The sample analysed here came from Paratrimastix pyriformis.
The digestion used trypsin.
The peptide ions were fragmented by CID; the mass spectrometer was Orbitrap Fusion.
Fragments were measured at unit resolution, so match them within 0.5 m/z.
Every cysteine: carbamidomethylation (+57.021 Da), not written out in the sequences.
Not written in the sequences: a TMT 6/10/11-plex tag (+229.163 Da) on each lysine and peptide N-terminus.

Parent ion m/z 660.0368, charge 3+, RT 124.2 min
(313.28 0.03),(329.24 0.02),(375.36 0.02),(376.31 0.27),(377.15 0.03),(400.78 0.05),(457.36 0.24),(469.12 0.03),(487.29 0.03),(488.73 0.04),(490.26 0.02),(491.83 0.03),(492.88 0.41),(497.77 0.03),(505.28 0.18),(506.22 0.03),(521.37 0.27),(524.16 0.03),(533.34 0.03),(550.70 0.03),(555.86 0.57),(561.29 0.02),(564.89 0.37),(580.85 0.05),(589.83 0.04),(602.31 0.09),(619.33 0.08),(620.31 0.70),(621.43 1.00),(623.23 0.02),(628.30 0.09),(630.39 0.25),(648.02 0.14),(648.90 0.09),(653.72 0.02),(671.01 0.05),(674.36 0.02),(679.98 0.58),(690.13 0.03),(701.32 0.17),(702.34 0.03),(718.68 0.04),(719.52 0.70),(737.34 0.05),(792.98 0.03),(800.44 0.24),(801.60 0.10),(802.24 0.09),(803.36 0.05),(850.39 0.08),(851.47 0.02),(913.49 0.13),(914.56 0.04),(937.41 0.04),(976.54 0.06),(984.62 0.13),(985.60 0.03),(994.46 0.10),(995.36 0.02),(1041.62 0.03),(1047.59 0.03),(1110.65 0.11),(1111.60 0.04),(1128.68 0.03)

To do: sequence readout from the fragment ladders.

Neutral mass 1977.089 Da (precursor m/z 660.0368, 3+).

The y ladder begins at 19.018 (water plus a proton) and is read from the C-terminus:
y1 376.31: +357.29 = K(+229.16)
y2 505.28: +128.97 = E
y3 620.31: +115.03 = D
y4 719.52: +99.21 = V
y5 850.39: +130.87 = M
y6 937.41: +87.02 = S
y7 994.46: +57.05 = G
Taking the last y ion from MH+ leaves 983.64 = a stretch of undetermined residues

We read the b series from the N-terminus, starting from a proton (1.007):
b1 329.24: +328.23 = V with the terminal +229.16
b? 701.32: +372.08 = a mass that would fit W + W
b? 800.44: +99.12 = V
b? 913.49: +113.05 = L/I
b? 984.62: +71.13 = A
b? 1041.62: +57.00 = G
b? 1128.68: +87.06 = S

Together the steps give V[372.08]VLAGSMVDEK, with each open stretch written as its mass. Each L may be isoleucine.

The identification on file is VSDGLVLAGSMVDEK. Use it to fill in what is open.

372.08: SDGL, 372.164 by calculation
The peptide's calculated mass is 1977.086 Da.

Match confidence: 99%
What each peak is: b11-H2O²⁺ at 621.43, y4 at 719.52, y3 at 620.31, b12²⁺ at 679.98, b10-H2O²⁺ at 555.86, b8²⁺ at 492.88, b10²⁺ at 564.89, b9²⁺ at 521.37, y1 at 376.31, b11²⁺ or y10-H2O²⁺ at 630.39, b7²⁺ at 457.36, b6 at 800.44, y2 at 505.28, b5 at 701.32, b7 at 913.49, b8 at 984.62, b10-H2O at 1110.65, y7 at 994.46, b6 13C at 801.60, y3-H2O at 602.31, b14²⁺ at 802.24, y5 at 850.39, b13²⁺ at 737.34, y9²⁺ at 589.83, b10-H2O 13C at 1111.60, y6 at 937.41, b7 13C at 914.56, b10 at 1128.68, y8²⁺ at 533.34, b9 at 1041.62, y7²⁺ at 497.77, b8 13C at 985.60, y1 13C at 377.15, y2 13C at 506.22, y2-H2O at 487.29, y7 13C at 995.36, y5 13C at 851.47, b1 at 329.24